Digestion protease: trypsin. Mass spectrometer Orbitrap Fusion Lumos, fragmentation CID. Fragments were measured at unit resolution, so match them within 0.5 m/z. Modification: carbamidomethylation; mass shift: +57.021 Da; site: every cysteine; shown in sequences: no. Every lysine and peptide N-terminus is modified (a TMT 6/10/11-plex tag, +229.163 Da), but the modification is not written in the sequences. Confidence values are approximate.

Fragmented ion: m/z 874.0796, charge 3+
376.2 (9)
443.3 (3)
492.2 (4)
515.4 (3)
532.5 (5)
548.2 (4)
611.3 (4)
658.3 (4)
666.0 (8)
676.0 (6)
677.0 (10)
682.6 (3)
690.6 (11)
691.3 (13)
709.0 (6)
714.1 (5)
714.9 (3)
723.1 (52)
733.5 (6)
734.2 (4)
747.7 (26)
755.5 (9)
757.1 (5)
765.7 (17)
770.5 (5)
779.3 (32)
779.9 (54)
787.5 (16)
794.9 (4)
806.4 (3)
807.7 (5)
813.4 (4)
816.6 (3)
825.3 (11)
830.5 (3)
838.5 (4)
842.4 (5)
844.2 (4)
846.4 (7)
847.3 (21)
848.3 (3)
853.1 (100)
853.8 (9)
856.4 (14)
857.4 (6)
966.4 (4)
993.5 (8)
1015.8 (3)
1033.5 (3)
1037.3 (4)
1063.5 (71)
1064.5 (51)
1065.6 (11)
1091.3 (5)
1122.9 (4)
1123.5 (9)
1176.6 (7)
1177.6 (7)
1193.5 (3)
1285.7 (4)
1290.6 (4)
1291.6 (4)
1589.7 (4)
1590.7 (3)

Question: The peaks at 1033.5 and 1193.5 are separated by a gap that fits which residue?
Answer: The spacing comes out at 160.0. That corresponds to cysteine (C) with carbamidomethylation, residue mass 160.0.

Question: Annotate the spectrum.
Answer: y1 +K at 376.2, y3 +GD at 548.2, y5 +EE at 806.4, y6 +C at 966.4, y7 +P at 1063.5, y8 +I at 1176.6, y9 +N at 1290.6, b2 +M[+15.9949]D at 492.2, b4 +VV at 690.6, b8 at 1033.5, b9 +C at 1193.5, b10^2+ +H at 666.0, b11^2+ +N at 723.1, b12^2+ +I at 779.3, b6-18 at 830.5, y7 M+1 at 1064.5, y9 M+1 at 1291.6

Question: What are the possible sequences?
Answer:
* M[+15.9949]DVVGTGQCHNIPCEEGDK, probability 99%

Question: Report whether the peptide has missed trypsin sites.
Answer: No.